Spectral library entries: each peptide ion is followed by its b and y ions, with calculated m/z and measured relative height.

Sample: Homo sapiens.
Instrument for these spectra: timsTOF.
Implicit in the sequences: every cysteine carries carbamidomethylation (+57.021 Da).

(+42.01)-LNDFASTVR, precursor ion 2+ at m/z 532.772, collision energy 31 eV
(270.145,87.3) b2, (375.235,93.7) y3,
(385.172,80.2) b3, (462.267,47.6) y4,
(533.304,62.7) y5, (680.373,54.8) y6,
(795.400,79.3) y7, (909.442,100.0) y8

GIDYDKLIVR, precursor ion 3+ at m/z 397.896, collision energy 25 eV
(286.140,54.5) b3, (372.242,85.0) y6²⁺,
(387.271,57.5) y3, (500.355,41.3) y4,
(511.287,100.0) y8²⁺, (628.450,83.8) y5,
(743.477,38.3) y6

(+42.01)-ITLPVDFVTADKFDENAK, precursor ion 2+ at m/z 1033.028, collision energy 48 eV
(332.193,81.5) y3, (461.235,56.3) y4,
(566.355,37.8) b5, (576.262,53.8) y5,
(681.382,61.3) b6, (828.450,100.0) b7,
(851.426,58.8) y7, (927.519,86.6) b8,
(966.453,50.4) y8, (1028.566,58.0) b9,
(1037.490,38.6) y9, (1138.537,40.3) y10,
(1237.606,43.7) y11, (1384.674,24.4) y12,
(1598.770,25.2) y14, (1695.822,31.1) y15

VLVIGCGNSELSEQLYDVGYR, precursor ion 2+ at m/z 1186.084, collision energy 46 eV
(395.204,100.0) y3, (425.312,61.1) b4,
(609.299,41.3) y5, (699.386,62.7) b7,
(772.362,32.5) y6, (900.461,30.2) b9,
(1013.505,28.6) y8, (1029.503,40.5) b10,
(1142.548,44.4) y9, (1358.662,38.1) b13,
(1672.781,29.4) y14

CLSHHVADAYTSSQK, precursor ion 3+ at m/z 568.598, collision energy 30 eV
(318.140,73.2) b5²⁺, (362.203,54.8) y3,
(367.674,54.2) b6²⁺, (449.235,39.3) y4,
(460.706,68.5) b8²⁺, (496.224,95.8) b9²⁺,
(498.213,40.5) b4, (550.283,66.1) y5,
(577.756,77.4) b10²⁺, (603.791,63.7) y11²⁺,
(628.280,60.7) b11²⁺, (635.272,75.0) b5,
(672.321,52.4) y12²⁺, (713.346,86.3) y6,
(715.837,100.0) y13²⁺, (734.340,29.8) b6,
(784.384,48.2) y7, (899.411,29.2) y8,
(920.404,44.7) b8, (970.448,59.5) y9,
(991.441,29.8) b9, (1069.516,25.0) y10,
(1206.575,30.3) y11

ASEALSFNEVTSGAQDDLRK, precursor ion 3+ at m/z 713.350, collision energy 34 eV
(288.119,38.9) b3, (359.156,41.9) b4,
(472.240,21.7) b5, (495.254,25.9) y9²⁺,
(531.325,49.1) y4, (545.778,77.9) y10²⁺,
(559.272,16.1) b6, (646.352,22.5) y5,
(659.833,36.7) y12²⁺, (706.341,38.9) b7,
(716.855,18.0) y13²⁺, (774.410,30.3) y6,
(790.389,27.0) y14²⁺, (820.384,22.5) b8,
(833.905,100.0) y15²⁺, (845.448,13.9) y7,
(890.447,46.8) y16²⁺, (902.469,38.6) y8,
(925.966,47.2) y17²⁺, (989.501,18.7) y9,
(990.487,36.7) y18²⁺, (1034.003,19.5) y19²⁺,
(1048.495,38.6) b10, (1090.549,22.5) y10,
(1189.617,13.9) y11, (1318.660,18.0) y12